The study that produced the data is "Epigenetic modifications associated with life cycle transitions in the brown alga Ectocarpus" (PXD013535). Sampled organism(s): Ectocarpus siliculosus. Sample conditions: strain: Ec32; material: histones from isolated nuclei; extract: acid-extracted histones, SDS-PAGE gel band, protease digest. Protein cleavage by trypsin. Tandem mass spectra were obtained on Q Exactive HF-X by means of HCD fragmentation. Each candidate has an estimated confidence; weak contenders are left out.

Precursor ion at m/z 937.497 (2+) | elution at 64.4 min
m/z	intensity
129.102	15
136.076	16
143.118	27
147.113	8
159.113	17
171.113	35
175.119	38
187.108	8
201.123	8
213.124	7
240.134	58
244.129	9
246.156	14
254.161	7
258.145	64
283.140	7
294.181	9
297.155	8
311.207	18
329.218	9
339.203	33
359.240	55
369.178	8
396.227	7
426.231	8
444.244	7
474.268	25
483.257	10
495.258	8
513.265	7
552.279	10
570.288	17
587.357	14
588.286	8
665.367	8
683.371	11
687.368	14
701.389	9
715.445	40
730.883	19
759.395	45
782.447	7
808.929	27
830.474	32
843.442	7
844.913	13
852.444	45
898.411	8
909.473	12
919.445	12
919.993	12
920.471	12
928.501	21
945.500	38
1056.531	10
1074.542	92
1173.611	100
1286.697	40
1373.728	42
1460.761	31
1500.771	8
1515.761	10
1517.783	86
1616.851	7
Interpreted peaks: 1173.61 is y10, 1074.54 is y9, 1517.78 is y14, 258.15 is b3, 240.13 is b3-H2O, 359.24 is y3, 759.40 is y14++, 852.44 is y16++, 1373.73 is y12, 715.45 is y6, 1286.70 is y11, 945.50 is y8, 175.12 is y1, 171.11 is b2, 339.20 is b4-H2O, 830.47 is y7, 1460.76 is y13, 808.93 is y15++, 143.12 is a2, 474.27 is y4, 928.50 is precursor-H2O++, 730.88 is y13++, 159.11 is SV-CO internal, 570.29 is b7-H2O, 246.16 is y2, 687.37 is y12++, 587.36 is y5, 683.37 is b8-H2O, 483.26 is b6-H2O, 1056.53 is y9-H2O, 1515.76 is b15, 244.13 is DK internal, 701.39 is b8, 187.11 is SV internal, 201.12 is LS internal, 1616.85 is y15, 843.44 is y16-H2O++, 396.23 is b5-H2O, 782.45 is b9-H2O
Peptide call: GLSVGSSLVEDDKLDLAR (almost certain, 99%)
Mods: none
Formula: C79H136N22O30
Theoretical neutral mass: 1872.9793 Da
Share of listed intensity explained: 83%
From protein: Phosphoglycerate kinase (PGK, D8LEV5)
Residues: 320-337
Organism: Ectocarpus siliculosus
Measured neutral mass: 1872.979 Da
Order taken from the database: G1-L2